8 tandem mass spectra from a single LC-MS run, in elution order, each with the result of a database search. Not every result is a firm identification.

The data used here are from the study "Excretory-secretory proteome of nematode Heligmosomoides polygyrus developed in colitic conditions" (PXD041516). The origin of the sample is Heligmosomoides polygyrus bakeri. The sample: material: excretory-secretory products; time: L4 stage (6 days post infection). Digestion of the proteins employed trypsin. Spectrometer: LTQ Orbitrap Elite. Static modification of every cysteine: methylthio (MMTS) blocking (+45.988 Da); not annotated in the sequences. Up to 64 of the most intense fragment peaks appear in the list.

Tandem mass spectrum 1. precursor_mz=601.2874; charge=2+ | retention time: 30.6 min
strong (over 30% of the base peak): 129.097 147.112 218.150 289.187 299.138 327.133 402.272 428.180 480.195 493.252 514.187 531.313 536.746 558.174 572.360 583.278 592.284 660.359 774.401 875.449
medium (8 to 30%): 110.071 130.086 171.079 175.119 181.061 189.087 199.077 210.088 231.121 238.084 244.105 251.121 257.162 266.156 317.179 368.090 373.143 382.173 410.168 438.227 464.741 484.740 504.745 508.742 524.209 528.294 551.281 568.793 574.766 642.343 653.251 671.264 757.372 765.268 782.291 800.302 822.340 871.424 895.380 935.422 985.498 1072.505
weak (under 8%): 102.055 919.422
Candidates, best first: not identified

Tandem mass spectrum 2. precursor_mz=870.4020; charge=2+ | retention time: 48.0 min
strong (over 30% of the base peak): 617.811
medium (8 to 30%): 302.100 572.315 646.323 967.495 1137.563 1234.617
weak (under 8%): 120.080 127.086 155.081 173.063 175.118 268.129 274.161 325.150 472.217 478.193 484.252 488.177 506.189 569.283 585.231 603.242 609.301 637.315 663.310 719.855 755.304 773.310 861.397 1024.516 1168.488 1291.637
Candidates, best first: {"DGEFGPP[Oxidation]GPP[Oxidation]GQP[Oxidation]GQVR": 0.70}
Ion assignments:
175.118	y1
572.315	y5
967.495	y9
484.252	y9++
1024.516	y10
1137.563	y11
569.283	y11++
1234.617	y12
617.811	y12++
1291.637	y13
646.323	y13++
719.855	y14++
302.100	b3
506.189	b5
603.242	b6
773.310	b8
1168.488	b12
609.301	y12-NH3++
488.177	b5-H2O
585.231	b6-H2O
755.304	b8-H2O
478.193	a5
861.397	parent-H2O++
127.086	int. GP-CO
155.081	int. GP
268.129	int. GPP[Oxidation]
325.150	int. GPP[Oxidation]G
120.080	imm. F

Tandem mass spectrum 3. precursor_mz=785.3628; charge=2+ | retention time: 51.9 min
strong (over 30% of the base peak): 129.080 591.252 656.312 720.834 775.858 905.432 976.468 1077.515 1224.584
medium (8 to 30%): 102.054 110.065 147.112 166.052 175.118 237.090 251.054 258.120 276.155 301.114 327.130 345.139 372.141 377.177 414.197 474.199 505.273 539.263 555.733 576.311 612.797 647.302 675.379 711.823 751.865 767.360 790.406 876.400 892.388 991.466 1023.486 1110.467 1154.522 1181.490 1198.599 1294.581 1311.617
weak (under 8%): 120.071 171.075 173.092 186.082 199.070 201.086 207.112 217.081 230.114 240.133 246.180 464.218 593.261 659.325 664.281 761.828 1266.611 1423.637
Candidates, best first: {"GAESFTADDVAKSDR via the M+1 peak": 0.99}
Mods: none
Elemental formula: C64H101N19O27
Monoisotopic mass: 1567.7114 Da
Ion assignments:
175.118	y1
377.177	y3
505.273	y4
576.311	y5
675.379	y6
790.406	y7
905.432	y8
976.468	y9
1077.515	y10
539.263	y10++
1224.584	y11
612.797	y11++
1311.617	y12
656.312	y12++
720.834	y13++
345.139	b4
593.261	b6
1294.581	y12-NH3
647.302	y12-H2O++
1423.637	y13-NH3
711.823	y13-H2O++
327.130	b4-H2O
474.199	b5-H2O
230.114	a3
775.858	parent-H2O++
173.092	int. TA
199.070	int. ES-H2O
201.086	int. AE
217.081	int. ES
102.054	imm. E

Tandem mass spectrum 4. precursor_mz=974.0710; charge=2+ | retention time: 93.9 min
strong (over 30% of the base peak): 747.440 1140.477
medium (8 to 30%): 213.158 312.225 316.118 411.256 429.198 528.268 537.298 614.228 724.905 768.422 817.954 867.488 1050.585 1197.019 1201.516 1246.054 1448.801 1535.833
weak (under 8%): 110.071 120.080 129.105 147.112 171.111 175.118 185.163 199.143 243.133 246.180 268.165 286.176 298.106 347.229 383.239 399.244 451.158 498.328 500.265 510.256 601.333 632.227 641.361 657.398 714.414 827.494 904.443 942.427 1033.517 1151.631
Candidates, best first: {"VIVVSPSLTPYKDTVTVK via the M+1 peak": 0.90}
Mods: none
Elemental formula: C90H152N20O27
Monoisotopic mass: 1945.1136 Da
Ion assignments:
147.112	y1
246.180	y2
347.229	y3
1050.585	y9
1151.631	y10
1448.801	y13
724.905	y13++
1535.833	y14
768.422	y14++
817.954	y15++
867.488	y16++
213.158	b2
312.225	b3
498.328	b5
185.163	a2
268.165	int. VVS-H2O
286.176	int. VVS

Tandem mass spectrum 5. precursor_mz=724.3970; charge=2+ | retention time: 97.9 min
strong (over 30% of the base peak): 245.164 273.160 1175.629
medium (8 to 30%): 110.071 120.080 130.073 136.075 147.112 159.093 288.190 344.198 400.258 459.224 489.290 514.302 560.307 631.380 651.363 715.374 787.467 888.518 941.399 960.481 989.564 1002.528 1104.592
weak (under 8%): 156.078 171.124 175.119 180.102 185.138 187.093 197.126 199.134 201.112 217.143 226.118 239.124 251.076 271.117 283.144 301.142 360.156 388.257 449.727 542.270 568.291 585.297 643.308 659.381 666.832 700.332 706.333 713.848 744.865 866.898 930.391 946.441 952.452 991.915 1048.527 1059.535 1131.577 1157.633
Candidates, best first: {"[Delta:H(2)C(2)]-VFADTTGVAATQLK": 0.80}
Ion assignments:
147.112	y1
388.257	y3
631.380	y6
787.467	y8
888.518	y9
989.564	y10
1104.592	y11
1175.629	y12
273.160	b2
344.198	b3
459.224	b4
643.308	b6-H2O
700.332	b7-H2O
245.164	a2
120.080	imm. F

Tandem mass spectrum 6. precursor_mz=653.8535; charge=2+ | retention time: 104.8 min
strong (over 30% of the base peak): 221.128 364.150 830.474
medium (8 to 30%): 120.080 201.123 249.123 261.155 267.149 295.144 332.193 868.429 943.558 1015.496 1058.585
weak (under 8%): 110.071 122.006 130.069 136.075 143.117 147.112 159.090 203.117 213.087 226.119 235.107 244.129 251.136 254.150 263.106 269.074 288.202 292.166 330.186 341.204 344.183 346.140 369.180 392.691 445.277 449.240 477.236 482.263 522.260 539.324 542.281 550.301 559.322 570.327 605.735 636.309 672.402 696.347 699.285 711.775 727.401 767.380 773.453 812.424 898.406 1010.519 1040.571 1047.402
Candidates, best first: {"TFDIGTLNLNAK": 0.75}
Ion assignments:
147.112	y1
332.193	y3
445.277	y4
559.322	y5
672.402	y6
773.453	y7
830.474	y8
943.558	y9
1058.585	y10
249.123	b2
364.150	b3
477.236	b4
201.123	y2-NH3
1040.571	y10-H2O
346.140	b3-H2O
221.128	a2
449.240	a4
120.080	imm. F

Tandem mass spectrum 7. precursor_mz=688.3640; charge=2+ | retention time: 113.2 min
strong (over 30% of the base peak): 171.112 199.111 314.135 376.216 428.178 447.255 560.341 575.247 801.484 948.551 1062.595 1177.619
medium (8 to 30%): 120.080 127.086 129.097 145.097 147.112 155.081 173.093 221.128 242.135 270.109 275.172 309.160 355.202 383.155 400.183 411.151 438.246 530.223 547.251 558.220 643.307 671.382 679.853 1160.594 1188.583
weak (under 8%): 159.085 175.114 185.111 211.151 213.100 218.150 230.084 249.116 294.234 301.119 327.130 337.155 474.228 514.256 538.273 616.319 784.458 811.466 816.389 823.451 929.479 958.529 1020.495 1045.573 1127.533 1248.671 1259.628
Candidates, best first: {"[Delta:H(2)C(2)]-TADNFLQLATGAK": 0.65}
Ion assignments:
147.112	y1
218.150	y2
275.172	y3
376.216	y4
447.255	y5
560.341	y6
801.484	y8
948.551	y9
1062.595	y10
1177.619	y11
314.135	b3
428.178	b4
575.247	b5
816.389	b7
929.479	b8
784.458	y8-NH3
1045.573	y10-NH3
1160.594	y11-NH3
616.319	y12-NH3++
411.151	b4-NH3
558.220	b5-NH3
171.112	a2
400.183	a4
547.251	a5
679.853	parent-NH3++
145.097	int. AT-CO
155.081	int. AT-H2O
173.093	int. AT
120.080	imm. F

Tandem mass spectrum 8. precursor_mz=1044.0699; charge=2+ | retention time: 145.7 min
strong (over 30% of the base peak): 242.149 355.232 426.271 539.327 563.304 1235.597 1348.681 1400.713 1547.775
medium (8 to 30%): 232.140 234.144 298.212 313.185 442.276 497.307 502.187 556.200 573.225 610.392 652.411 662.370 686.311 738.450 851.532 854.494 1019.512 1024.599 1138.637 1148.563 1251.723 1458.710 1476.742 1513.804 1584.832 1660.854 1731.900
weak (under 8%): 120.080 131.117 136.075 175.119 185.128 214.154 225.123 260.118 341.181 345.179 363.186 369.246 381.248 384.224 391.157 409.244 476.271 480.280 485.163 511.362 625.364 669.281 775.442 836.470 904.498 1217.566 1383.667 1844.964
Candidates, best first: {"IQIALAQLSEDELVSLESK via the M+1 peak": 0.99}
Mods: none
Elemental formula: C91H156N22O33
Monoisotopic mass: 2085.1205 Da
Ion assignments:
234.144	y2
363.186	y3
476.271	y4
563.304	y5
662.370	y6
904.498	y8
1019.512	y9
1148.563	y10
1235.597	y11
1348.681	y12
1476.742	y13
1547.775	y14
1660.854	y15
1731.900	y16
1844.964	y17
242.149	b2
355.232	b3
426.271	b4
610.392	b6
738.450	b7
851.532	b8
345.179	y3-H2O
225.123	b2-NH3
409.244	b4-NH3
214.154	a2
185.128	int. IA
298.212	int. IAL
313.185	int. QIA
369.246	int. IALA
384.224	int. ALAQ